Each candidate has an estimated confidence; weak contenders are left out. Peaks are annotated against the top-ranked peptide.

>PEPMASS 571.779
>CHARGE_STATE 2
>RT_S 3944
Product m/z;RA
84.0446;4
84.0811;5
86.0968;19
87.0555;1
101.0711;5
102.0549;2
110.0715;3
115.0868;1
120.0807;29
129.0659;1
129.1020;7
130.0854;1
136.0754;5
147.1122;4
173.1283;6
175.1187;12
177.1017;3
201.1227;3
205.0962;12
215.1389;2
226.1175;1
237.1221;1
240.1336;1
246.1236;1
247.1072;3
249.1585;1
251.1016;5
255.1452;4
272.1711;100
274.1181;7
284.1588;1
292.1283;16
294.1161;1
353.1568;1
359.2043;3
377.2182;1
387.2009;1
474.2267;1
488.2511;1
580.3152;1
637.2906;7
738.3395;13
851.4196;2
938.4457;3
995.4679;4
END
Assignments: 175.1187 y1 +R, 272.1711 y2 +P, 387.2009 y3 +D, 474.2267 y4 +S, 637.2906 y5 +Y, 738.3395 y6 +T, 851.4196 y7 +L, 938.4457 y8 +S, 995.4679 y9 +G, 205.0962 b2 +FG, 292.1283 b3 +S, 255.1452 y2-NH3, 274.1181 b3-H2O, 488.2511 b5-H2O, 177.1017 a2, 173.1283 int(SL-CO), 201.1227 int(SL), 215.1389 int(LT), 251.1016 int(YS), 86.0968 Imm-L/I, 120.0807 Imm-F, 136.0754 Imm-Y
Interpretation: FGSLTYSDPR [very high, 99%]
Formula: C51H75N13O17
Backbone bonds with an ion: 9 of 9
Organism: Mus musculus

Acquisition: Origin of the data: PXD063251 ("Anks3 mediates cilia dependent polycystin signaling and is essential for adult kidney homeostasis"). The sample comes from Mus musculus. Sample conditions: strain: Pkd1 flox/flox; Pax8rtTA; TetOCre; material: primary kidney cell culture; extract: anti-Anks3 immunoprecipitate, 75 kDa gel band. enzyme=trypsin. The instrument was Q Exactive Plus.